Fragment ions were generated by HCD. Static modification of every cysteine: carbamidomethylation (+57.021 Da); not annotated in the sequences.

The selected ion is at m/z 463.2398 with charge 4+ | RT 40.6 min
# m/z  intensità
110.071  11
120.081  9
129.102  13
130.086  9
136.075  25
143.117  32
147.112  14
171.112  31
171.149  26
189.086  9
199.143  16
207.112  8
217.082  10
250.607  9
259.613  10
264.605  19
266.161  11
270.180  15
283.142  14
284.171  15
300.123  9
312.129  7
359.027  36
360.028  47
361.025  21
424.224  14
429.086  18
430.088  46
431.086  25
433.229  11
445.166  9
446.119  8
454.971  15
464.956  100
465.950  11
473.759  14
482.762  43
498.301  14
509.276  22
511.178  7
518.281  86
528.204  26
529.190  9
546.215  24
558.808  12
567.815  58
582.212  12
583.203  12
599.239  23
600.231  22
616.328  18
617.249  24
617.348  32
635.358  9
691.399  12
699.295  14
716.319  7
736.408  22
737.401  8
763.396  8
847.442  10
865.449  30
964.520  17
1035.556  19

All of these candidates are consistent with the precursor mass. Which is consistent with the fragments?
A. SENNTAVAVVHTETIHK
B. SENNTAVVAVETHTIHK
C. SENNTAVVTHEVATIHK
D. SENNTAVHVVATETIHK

B, peptide SENNTAVVAVETHTIHK. For the b and y ions, the match counts are 14 for A, 18 for B, 12 for C and 10 for D.

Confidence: confident
Matched peaks: 147.112 is y1 | 284.171 is y2 | 498.301 is y4 | 635.358 is y5 | 736.408 is y6 | 865.449 is y7 | 433.229 is y7++ | 964.520 is y8 | 482.762 is y8++ | 1035.556 is y9 | 518.281 is y9++ | 567.815 is y10++ | 617.348 is y11++ | 217.082 is b2 | 445.166 is b4 | 546.215 is b5 | 617.249 is b6 | 716.319 is b7 | 129.102 is y1-H2O | 130.086 is y1-NH3 | 266.161 is y2-H2O | 847.442 is y7-H2O | 424.224 is y7-H2O++ | 473.759 is y8-H2O++ | 509.276 is y9-H2O++ | 558.808 is y10-H2O++ | 528.204 is b5-H2O | 529.190 is b5-NH3 | 599.239 is b6-H2O | 699.295 is b7-NH3 | 189.086 is a2 | 143.117 is int(AV-CO) | 171.112 is int(AV) | 171.149 is int(VV-CO) | 199.143 is int(VV) | 270.180 is int(AVV) | 110.071 is immonium H